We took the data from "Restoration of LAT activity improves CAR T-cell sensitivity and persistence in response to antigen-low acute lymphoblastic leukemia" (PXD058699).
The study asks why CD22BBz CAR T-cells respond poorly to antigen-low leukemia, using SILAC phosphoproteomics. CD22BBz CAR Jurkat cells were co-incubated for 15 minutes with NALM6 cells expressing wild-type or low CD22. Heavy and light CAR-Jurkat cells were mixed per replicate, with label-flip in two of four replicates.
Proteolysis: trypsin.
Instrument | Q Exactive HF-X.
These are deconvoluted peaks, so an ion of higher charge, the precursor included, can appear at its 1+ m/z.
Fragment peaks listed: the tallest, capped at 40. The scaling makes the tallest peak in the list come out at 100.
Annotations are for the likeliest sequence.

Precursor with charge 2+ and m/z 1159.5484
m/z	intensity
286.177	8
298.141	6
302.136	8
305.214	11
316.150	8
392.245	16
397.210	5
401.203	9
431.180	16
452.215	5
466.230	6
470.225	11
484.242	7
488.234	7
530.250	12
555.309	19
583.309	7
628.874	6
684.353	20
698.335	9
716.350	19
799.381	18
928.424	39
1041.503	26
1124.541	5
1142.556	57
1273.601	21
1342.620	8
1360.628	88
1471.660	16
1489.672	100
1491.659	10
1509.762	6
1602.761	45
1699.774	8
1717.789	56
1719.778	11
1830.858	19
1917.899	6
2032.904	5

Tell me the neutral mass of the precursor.
From (m/z − 1.00728) × 2 we get 2317.082 Da.

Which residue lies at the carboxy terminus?
Lysine, i.e. K.

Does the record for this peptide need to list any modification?
Yes. Present: a SILAC label on K21.

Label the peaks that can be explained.
1489.672: y13
1360.628: y12
1142.556: y10
1717.789: y15
1602.761: y14
928.424: y8
1041.503: y9
1273.601: y11
684.353: y6
555.309: y5
1830.858: y16
716.350: b7
799.381: y7
392.245: y4
1471.660: y13-H2O
431.180: int DSLD
470.225: b5-H2O
305.214: y3
401.203: b4
698.335: b7-H2O
1342.620: y12-H2O
302.136: int VDS
1699.774: y15-H2O
316.150: int DSL
286.177: b3
488.234: b5
583.309: b6-H2O
1917.899: y17
298.141: int DSL-H2O
2032.904: y18
1124.541: y10-H2O

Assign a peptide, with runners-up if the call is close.
SVVDSLDIESMTIEDEYSGPK[Label:2H(4)] - 99%

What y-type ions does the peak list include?
y3, y4, y5, y6, y7, y8, y9, y10, y11, y12, y13, y14, y15, y16, y17 and y18.

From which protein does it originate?
Serine/threonine-protein phosphatase 5 (PPP5C, P53041), residues 160 to 180.